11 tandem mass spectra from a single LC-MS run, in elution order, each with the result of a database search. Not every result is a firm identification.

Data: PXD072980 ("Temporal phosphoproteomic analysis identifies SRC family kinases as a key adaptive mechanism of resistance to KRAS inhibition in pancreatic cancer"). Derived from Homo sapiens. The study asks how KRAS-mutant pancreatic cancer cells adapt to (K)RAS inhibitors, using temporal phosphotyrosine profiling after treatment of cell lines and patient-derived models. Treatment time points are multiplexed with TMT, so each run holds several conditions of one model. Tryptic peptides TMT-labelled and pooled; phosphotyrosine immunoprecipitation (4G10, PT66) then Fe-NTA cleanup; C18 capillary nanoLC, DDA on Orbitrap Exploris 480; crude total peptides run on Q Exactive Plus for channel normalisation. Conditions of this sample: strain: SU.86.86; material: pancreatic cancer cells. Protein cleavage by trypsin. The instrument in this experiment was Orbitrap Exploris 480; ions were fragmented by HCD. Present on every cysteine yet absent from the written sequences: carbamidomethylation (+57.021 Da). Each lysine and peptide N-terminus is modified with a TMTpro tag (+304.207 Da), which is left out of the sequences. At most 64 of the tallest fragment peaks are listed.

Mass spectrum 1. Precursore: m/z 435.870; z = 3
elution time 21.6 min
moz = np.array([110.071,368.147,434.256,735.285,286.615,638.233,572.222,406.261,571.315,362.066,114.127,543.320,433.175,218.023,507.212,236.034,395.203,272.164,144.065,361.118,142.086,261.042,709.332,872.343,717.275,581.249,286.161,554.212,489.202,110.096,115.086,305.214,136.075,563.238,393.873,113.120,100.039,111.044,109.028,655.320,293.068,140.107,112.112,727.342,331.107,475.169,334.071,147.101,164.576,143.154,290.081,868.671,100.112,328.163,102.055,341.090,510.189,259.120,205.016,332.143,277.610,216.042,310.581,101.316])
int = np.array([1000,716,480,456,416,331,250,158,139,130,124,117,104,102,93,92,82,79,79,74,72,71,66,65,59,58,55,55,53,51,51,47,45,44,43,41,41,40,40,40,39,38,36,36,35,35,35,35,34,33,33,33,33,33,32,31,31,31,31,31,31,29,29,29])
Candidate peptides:
1) EHPY(ph)GRY (confidence 60%)
2) EHPYGRY(ph) (confidence 35%)
Assigned peaks, assuming the first: 395.203 is y3, 638.233 is y4, 735.285 is y5, 368.147 is y5++, 872.343 is y6, 434.256 is b1, 571.315 is b2, 286.161 is b2++, 406.261 is a1, 543.320 is a2, 341.090 is internal PY(ph), 554.212 is internal PY(ph)GR, 102.055 is imm E, 110.071 is imm H, 136.075 is imm Y, 216.042 is imm Y(ph), 305.214 is tag ion

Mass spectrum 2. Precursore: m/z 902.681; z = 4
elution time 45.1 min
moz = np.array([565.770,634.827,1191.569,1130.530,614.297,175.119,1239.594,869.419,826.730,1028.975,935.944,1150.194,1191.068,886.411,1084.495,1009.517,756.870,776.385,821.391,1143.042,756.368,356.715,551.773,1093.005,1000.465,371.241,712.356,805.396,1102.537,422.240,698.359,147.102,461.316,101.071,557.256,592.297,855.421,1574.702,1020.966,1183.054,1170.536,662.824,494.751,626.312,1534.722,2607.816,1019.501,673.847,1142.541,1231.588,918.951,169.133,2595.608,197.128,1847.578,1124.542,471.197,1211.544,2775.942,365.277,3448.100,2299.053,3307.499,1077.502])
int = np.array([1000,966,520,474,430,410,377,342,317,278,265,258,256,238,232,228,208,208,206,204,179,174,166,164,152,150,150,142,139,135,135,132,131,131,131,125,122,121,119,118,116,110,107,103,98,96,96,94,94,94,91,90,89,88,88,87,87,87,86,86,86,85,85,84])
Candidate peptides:
1) RPQY(ph)SNPPVQGEVMEGADNQGAGEQGRPVR (confidence 99%)
Modifications: phosphorylation on Y4
Assigned peaks: 175.119 is y1, 371.241 is y3, 356.715 is y6++, 634.827 is y12++, 756.368 is y15++, 886.411 is y17++, 935.944 is y18++, 1000.465 is y19++, 1028.975 is y20++, 1093.005 is y21++, 1142.541 is y22++, 1191.068 is y23++, 1239.594 is y24++, 826.730 is y24+++, 461.316 is b1, 1130.530 is b6, 565.770 is b6++, 614.297 is b7++, 662.824 is b8++, 712.356 is b9++, 776.385 is b10++, 869.419 is b12++, 918.951 is b13++, 1077.502 is b16++, 1170.536 is b18++, 1009.517 is y10-NH3, 626.312 is y12-NH3++, 1084.495 is y21-NH3++, 557.256 is b6-NH3++, 1102.537 is a6, 169.133 is internal PV-CO, 197.128 is internal PV, 422.240 is internal PPVQ, 101.071 is imm Q, 756.870 is y15++ M+1, 1143.042 is y22++ M+1, 1191.569 is y23++ M+1

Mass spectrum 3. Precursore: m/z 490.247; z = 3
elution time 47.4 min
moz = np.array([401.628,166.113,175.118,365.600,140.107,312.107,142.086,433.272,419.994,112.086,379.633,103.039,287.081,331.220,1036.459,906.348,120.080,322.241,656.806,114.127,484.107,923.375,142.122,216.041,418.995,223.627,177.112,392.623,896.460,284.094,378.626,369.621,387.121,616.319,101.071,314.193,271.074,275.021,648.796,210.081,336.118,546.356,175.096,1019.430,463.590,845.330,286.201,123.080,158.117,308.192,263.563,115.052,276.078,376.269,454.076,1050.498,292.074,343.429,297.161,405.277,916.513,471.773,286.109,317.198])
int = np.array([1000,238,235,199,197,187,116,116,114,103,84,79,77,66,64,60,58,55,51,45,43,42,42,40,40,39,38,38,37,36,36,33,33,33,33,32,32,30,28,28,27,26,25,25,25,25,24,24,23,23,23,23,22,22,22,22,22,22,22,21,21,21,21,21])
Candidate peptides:
1) QLSY(ph)FDRR (confidence 99%)
Modifications: phosphorylation on Y4
Assigned peaks: 175.118 is y1, 331.220 is y2, 166.113 is y2++, 223.627 is y3++, 297.161 is y4++, 923.375 is y6, 1036.459 is y7, 433.272 is b1, 546.356 is b2, 314.193 is y2-NH3, 906.348 is y6-NH3, 1019.430 is y7-NH3, 405.277 is a1, 101.071 is imm Q, 112.086 is imm R-NH3, 120.080 is imm F, 216.041 is imm Y(ph)

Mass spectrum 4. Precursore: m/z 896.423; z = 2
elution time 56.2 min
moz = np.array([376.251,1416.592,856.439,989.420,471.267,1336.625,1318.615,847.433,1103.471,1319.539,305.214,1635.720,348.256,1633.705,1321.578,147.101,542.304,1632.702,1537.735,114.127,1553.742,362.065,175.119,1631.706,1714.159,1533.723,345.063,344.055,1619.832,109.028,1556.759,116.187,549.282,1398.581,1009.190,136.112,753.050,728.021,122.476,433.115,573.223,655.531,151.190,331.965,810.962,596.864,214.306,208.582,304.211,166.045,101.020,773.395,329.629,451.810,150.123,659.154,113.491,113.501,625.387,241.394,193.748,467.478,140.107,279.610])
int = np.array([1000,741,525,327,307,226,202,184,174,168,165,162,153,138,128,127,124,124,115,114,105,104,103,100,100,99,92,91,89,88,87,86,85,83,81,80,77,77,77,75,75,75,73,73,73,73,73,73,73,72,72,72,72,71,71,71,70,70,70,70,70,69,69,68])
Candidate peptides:
1) APGSADY(ph)GFAPAAGR (confidence 99%)
Modifications: phosphorylation on Y7
Assigned peaks: 175.119 is y1, 471.267 is y5, 542.304 is y6, 989.420 is y9, 1319.539 is y13, 1416.592 is y14, 376.251 is b1, 1103.471 is b8, 1321.578 is b10, 1398.581 is y14-H2O, 348.256 is a1, 847.433 is precursor-H3PO4++, 305.214 is tag ion

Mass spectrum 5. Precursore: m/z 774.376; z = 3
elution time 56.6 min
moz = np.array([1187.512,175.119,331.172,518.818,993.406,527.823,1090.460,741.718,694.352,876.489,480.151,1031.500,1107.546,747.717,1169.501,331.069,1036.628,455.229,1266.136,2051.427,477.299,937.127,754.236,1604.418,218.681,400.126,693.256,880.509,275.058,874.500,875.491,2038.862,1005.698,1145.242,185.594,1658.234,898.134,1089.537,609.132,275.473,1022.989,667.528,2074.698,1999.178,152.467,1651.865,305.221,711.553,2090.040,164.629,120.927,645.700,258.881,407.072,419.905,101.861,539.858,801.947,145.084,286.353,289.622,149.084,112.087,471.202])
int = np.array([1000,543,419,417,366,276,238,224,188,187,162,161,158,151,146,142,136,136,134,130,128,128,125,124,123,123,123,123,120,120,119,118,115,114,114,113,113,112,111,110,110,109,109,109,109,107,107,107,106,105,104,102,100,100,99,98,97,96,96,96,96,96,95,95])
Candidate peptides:
1) ESKT(ph)PPPY(ph)SVYER (confidence 55%)
2) ESKT(ph)PPPYSVY(ph)ER (confidence 30%)
Assigned peaks, assuming the first: 175.119 is y1, 993.406 is y7, 1090.460 is y8, 1187.512 is y9, 477.299 is b3++, 1169.501 is y9-H2O, 1036.628 is b4-H3PO4, 518.818 is b4-H3PO4++, 741.718 is precursor-H3PO4+++, 112.087 is imm R-NH3

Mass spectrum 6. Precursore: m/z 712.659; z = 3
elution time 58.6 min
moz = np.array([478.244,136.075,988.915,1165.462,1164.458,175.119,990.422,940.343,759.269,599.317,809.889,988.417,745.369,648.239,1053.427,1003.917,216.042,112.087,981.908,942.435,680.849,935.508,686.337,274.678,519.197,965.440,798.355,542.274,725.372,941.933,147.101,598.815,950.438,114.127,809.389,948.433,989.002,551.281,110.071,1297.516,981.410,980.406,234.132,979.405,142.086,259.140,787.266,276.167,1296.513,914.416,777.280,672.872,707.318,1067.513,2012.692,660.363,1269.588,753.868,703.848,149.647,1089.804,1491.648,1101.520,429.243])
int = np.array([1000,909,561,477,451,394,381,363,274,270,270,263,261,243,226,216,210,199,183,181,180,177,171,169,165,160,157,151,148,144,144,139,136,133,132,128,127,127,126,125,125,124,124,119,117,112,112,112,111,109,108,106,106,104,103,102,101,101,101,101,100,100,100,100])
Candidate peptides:
1) SREYDQLYEEY(ph)TR (confidence 99%)
Modifications: phosphorylation on Y11
Assigned peaks: 175.119 is y1, 276.167 is y2, 519.197 is y3, 648.239 is y4, 777.280 is y5, 940.343 is y6, 1053.427 is y7, 1296.513 is y9, 274.678 is b2++, 478.244 is b5++, 542.274 is b6++, 598.815 is b7++, 809.389 is b10++, 259.140 is y2-NH3, 759.269 is y5-H2O, 1164.458 is y8-NH3, 660.363 is b3-NH3, 112.087 is imm R-NH3, 136.075 is imm Y, 216.042 is imm Y(ph), 1165.462 is y8-NH3 M+1, 1297.516 is y9 M+1

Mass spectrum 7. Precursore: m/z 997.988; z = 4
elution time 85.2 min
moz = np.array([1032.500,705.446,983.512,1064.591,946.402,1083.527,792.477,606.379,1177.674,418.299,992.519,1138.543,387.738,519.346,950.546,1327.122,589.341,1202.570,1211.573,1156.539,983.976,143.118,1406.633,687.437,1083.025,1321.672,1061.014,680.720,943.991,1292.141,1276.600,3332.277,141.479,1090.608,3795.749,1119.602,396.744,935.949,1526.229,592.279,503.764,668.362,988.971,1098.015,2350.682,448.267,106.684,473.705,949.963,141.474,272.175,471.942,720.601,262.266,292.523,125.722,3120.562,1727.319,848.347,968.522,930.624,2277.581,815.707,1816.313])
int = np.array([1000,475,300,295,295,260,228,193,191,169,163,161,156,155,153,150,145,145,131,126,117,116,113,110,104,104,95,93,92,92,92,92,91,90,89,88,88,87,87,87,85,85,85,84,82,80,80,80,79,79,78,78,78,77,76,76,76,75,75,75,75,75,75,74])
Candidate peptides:
1) ITSVSTGNLCTEEQTPPPRPEAYPIPTQTY(ph)TR (confidence 85%)
Modifications: phosphorylation on Y30
Assigned peaks: 946.402 is y7, 473.705 is y7++, 1156.539 is y9, 983.976 is y16++, 1032.500 is y17++, 1083.025 is y18++, 1211.573 is y20++, 1406.633 is y23++, 418.299 is b1, 519.346 is b2, 606.379 is b3, 705.446 is b4, 792.477 is b5, 950.546 is b7, 1064.591 is b8, 1177.674 is b9, 1202.570 is y20-H2O++, 687.437 is b4-H2O, 448.267 is internal PPPR, 1083.527 is y18++ M+1

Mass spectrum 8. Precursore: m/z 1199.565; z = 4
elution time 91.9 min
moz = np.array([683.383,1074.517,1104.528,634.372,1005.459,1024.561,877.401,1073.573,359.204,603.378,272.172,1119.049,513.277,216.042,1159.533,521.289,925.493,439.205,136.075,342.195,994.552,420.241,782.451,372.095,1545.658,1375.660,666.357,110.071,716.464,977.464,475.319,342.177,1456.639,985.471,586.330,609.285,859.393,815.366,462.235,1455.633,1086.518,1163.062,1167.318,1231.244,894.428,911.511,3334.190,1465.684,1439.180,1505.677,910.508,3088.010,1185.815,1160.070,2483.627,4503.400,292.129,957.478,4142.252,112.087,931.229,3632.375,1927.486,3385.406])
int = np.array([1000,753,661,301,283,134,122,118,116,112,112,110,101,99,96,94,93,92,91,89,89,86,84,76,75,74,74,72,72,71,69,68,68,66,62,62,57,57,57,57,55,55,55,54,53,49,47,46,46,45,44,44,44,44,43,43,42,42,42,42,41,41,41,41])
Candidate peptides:
1) DTIY(ph)QVPPSYQNQGIY(ph)QVPTGHGTQEQEVYQVPPSVQR (confidence 75%)
2) DTIY(ph)QVPPSY(ph)QNQGIYQVPTGHGTQEQEVYQVPPSVQR (confidence 10%)
Assigned peaks, assuming the first: 586.330 is y5, 683.383 is y6, 342.195 is y6++, 782.451 is y7, 910.508 is y8, 1073.573 is y9, 1119.049 is y20++, 1439.180 is y25++, 1231.244 is y32+++, 420.241 is b1, 521.289 is b2, 634.372 is b3, 877.401 is b4, 1005.459 is b5, 1104.528 is b6, 666.357 is y6-NH3, 1160.070 is y21-NH3++, 859.393 is b4-H2O, 1086.518 is b6-H2O, 977.464 is a5, 292.129 is internal YQ, 372.095 is internal Y(ph)Q, 110.071 is imm H, 112.087 is imm R-NH3, 136.075 is imm Y, 216.042 is imm Y(ph), 911.511 is y8 M+1

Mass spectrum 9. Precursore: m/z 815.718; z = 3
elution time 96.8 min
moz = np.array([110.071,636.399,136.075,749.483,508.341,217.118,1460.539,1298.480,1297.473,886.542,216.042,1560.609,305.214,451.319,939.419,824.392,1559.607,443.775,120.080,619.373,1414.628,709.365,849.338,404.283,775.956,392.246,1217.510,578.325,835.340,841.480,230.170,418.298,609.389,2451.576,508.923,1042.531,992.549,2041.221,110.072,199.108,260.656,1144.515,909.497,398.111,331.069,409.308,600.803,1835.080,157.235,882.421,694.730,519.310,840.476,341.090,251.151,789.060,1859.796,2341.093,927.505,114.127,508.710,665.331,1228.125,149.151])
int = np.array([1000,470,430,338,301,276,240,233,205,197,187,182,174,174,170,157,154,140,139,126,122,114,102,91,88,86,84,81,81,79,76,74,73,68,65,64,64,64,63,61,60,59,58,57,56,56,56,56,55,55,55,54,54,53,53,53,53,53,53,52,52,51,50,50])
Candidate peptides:
1) SWMDDY(ph)DYVHLQGK (confidence 65%)
2) SWMDDYDY(ph)VHLQGK (confidence 35%)
Assigned peaks, assuming the first: 451.319 is y1, 508.341 is y2, 636.399 is y3, 749.483 is y4, 886.542 is y5, 443.775 is y5++, 392.246 is b1, 578.325 is b2, 709.365 is b3, 824.392 is b4, 939.419 is b5, 1297.473 is b7, 1460.539 is b8, 1559.607 is b9, 619.373 is y3-NH3, 251.151 is internal HL, 110.071 is imm H, 136.075 is imm Y, 216.042 is imm Y(ph), 305.214 is tag ion, 1298.480 is b7 M+1, 1560.609 is b9 M+1

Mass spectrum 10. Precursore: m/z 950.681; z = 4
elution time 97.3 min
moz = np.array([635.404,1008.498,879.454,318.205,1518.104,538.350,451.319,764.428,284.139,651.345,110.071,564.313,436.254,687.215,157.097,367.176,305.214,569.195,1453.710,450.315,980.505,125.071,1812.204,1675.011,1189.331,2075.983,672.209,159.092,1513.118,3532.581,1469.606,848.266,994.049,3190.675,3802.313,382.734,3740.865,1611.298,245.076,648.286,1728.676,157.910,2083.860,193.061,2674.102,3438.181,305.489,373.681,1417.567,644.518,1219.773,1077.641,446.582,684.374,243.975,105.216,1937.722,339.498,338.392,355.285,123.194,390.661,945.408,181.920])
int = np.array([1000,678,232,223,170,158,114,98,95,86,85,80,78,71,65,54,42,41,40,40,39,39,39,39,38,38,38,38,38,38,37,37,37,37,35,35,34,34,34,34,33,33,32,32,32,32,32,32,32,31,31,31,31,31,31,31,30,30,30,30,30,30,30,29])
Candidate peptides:
1) MQSLDEPWTEEEGDGSDHPYY(ph)NSIPSK (confidence 45%)
2) MQSLDEPWTEEEGDGSDHPY(ph)YNSIPSK (confidence 40%)
Assigned peaks, assuming the first: 451.319 is y1, 538.350 is y2, 635.404 is y3, 318.205 is y3++, 436.254 is b1, 564.313 is b2, 651.345 is b3, 764.428 is b4, 879.454 is b5, 1008.498 is b6, 1417.567 is b21-NH3++, 1518.104 is b23-NH3++, 980.505 is a6, 245.076 is internal DE, 284.139 is internal PW, 110.071 is imm H, 159.092 is imm W, 305.214 is tag ion

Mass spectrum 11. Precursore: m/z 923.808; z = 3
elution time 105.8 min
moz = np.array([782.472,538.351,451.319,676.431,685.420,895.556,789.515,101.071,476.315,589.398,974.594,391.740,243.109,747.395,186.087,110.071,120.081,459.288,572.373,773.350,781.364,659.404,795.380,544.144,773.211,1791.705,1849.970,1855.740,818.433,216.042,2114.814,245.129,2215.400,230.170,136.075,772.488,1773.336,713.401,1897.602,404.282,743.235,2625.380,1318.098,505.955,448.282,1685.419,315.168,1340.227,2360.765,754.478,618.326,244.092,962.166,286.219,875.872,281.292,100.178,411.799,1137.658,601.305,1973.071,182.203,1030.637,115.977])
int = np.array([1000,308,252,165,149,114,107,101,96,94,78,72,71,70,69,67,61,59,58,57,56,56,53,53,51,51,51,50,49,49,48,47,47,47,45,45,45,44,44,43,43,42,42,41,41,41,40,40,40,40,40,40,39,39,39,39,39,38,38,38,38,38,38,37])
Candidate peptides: unassigned